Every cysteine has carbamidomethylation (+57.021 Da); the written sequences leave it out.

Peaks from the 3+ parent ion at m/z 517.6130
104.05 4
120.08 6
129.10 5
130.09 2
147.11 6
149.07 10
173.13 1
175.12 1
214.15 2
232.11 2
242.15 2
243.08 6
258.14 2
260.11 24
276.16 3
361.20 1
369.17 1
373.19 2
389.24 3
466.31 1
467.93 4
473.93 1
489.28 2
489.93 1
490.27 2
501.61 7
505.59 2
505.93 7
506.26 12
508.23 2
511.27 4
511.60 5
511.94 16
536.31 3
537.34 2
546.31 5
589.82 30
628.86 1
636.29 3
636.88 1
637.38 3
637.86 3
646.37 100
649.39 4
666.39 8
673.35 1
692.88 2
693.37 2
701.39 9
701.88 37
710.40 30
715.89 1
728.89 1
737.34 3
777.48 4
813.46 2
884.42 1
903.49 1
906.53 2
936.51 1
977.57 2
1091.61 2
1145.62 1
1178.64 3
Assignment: MQISNAEKLFLEK - 0.99
PTMs: none; Calculated mass: 1549.8174 Da; Error: -0.2 ppm
Identified fragments:
104.05: imm M
120.08: imm F
129.10: y(1)-H2O
130.09: y(1)-NH3
147.11: y(1)
214.15: internal-QI-CO
232.11: a(2)
242.15: internal-QI
243.08: b(2)-NH3
258.14: y(2)-H2O
260.11: b(2)
276.16: y(2)
373.19: b(3)
389.24: y(3)
473.93: y(12)^3+
489.28: y(8)^2+
511.94: parent-NH3^3+
536.31: y(4)
546.31: y(9)^2+
589.82: y(10)^2+
646.37: y(11)^2+
649.39: y(5)
701.39: y(12)-H2O^2+
701.88: y(12)-NH3^2+
710.40: y(12)^2+
777.48: y(6)
906.53: y(7)
977.57: y(8)
1091.61: y(9)
1178.64: y(10)

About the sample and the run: Method used for fragmentation: HCD. The peptides are synthetic standards.